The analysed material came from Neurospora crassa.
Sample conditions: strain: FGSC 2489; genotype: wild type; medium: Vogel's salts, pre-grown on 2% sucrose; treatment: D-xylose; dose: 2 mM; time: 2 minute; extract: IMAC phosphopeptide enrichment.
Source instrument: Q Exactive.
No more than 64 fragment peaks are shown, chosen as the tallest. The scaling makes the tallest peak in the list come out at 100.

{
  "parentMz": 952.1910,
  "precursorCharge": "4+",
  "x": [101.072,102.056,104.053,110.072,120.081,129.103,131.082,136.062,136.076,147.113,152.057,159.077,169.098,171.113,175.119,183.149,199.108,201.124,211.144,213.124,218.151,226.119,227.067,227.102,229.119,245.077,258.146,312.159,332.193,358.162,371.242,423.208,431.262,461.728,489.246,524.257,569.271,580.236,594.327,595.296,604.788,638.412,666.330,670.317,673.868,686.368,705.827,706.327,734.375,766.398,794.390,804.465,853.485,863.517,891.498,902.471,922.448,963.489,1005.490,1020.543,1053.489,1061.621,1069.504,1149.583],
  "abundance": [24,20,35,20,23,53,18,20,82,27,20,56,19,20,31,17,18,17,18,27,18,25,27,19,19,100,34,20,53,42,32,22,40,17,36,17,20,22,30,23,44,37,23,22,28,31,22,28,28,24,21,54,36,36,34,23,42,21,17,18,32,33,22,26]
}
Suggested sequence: not identified
Observed mass: 3804.735 Da